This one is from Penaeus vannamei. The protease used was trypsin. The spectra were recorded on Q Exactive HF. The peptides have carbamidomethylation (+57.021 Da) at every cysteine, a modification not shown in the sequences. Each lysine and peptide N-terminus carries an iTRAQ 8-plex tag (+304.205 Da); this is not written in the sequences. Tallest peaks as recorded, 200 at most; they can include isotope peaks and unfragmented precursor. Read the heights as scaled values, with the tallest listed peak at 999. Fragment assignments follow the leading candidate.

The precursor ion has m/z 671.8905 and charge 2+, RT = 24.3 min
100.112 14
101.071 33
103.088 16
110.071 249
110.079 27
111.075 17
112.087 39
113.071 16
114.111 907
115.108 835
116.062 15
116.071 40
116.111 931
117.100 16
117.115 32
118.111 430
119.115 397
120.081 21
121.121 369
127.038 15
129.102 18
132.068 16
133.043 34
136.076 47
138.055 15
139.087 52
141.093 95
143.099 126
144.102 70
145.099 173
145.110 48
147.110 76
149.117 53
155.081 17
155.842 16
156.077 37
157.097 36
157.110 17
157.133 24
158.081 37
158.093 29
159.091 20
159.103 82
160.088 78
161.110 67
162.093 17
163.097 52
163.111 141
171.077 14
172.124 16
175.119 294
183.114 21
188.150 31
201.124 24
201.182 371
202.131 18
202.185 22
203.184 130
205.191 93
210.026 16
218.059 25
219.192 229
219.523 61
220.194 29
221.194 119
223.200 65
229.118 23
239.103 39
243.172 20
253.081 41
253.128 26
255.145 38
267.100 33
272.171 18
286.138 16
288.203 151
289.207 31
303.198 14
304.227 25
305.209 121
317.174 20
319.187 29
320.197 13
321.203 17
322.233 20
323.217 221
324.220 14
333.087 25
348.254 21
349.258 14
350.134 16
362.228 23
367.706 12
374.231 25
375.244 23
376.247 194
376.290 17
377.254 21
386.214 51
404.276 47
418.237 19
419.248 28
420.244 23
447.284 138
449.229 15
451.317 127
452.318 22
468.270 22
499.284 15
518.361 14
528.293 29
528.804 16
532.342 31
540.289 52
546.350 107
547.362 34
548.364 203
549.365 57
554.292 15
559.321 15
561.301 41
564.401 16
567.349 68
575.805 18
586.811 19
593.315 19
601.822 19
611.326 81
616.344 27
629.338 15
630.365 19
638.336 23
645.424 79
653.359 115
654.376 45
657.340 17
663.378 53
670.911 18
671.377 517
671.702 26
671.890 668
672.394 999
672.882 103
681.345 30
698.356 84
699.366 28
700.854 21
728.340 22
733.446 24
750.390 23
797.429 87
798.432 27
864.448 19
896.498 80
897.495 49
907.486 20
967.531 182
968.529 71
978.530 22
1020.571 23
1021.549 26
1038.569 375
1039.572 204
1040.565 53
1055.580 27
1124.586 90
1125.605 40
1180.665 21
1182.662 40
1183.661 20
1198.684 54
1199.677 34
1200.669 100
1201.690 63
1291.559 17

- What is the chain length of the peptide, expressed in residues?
  Peptide length = 10 residues.

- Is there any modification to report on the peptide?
  No, there is none to report.

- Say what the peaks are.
  110.071,imm. H
111.075,imm. H 13C
112.087,imm. R-NH3
114.111,reporter ion
115.108,reporter ion
116.111,reporter ion
117.115,reporter ion
118.111,reporter ion
119.115,reporter ion
121.121,reporter ion
157.110,y1-H2O
158.093,y1-NH3
175.119,y1
288.203,y2
289.207,y2 13C
348.254,a1
376.247,b1
377.254,b1 13C
447.284,b2
518.361,a3
528.293,b8++
546.350,b3
561.301,y5
645.424,b4
663.378,precursor-NH3++
671.890,precursor++
672.394,precursor++ 13C
698.356,y6
699.366,y6 13C
797.429,y7
798.432,y7 13C
896.498,y8
897.495,y8 13C
967.531,y9
968.529,y9 13C
1055.580,b8

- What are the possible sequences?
  AAVVHGSELR
Certainty: firm, 99%